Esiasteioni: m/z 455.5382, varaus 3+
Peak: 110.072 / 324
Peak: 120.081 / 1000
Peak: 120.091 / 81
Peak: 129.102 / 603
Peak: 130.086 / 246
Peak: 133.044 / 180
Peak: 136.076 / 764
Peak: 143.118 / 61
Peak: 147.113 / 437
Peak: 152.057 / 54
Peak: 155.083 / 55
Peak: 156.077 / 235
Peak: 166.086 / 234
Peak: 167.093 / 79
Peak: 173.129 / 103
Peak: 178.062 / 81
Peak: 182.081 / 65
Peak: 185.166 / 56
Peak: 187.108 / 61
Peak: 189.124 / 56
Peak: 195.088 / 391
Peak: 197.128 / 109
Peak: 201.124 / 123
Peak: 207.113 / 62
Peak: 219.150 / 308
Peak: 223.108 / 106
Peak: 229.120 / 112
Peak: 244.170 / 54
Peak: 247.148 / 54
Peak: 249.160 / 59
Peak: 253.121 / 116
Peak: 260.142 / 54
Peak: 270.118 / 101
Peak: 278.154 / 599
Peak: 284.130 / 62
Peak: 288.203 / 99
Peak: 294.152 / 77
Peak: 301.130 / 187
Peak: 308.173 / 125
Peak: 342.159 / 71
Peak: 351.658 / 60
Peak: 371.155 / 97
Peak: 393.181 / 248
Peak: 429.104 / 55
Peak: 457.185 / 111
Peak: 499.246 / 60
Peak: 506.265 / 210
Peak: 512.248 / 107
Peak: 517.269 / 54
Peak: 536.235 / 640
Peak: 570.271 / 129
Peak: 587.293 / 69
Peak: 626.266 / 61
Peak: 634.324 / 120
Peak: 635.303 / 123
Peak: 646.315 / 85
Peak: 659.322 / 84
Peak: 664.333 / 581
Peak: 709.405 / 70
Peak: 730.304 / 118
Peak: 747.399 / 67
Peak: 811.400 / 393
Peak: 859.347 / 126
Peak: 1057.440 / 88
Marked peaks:
| m/z | ion |
|---|---|
| 120.081 | Imm-F |
| 129.102 | y1-H2O+ |
| 278.154 | y2+ |
| 147.113 | y1+ |
| 110.072 | Imm-H |
| 393.181 | y3+ |
| 130.086 | y1-NH3+ |
| 506.265 | y4+ |
| 133.044 | Imm-C(cam) |
| 570.271 | b5+ |
| 859.347 | b7+ |
| 308.173 | b3+ |
| 635.303 | y5+ |
| 730.304 | b6+ |
| 457.185 | internal-GHFD |
| 1057.440 | y8+ |
| 342.159 | internal-GHF |
| 626.266 | y10++ |
| 143.118 | a2+ |
| 260.142 | y2-H2O+ |
Suggested sequence: IGHFDC(+57.02)EIDMK
Match probability: 0.99
Elemental formula: C58H89N15O19S2
Monoisotopic mass: 1363.5901 Da
Mass error: +2.0 ppm
Intensity explained: 43%
Bonds covered: 8 of 10
Protein match: adenosylhomocysteinase (ahcy, Q803T5)

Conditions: Biological source: Danio rerio. Tissue lysis in NP-40 buffer, reduction/alkylation, protein aggregation capture on magnetic beads, trypsin/LysC digestion, C18 desalting; nanoLC 50 cm C18, 195 min gradient, Orbitrap Exploris 480 DDA Top15 HCD. Experimental condition: material: gut; genotype: wild type. Cleavage enzyme: trypsin. Mass spectrometer Orbitrap Exploris 480, fragmentation HCD.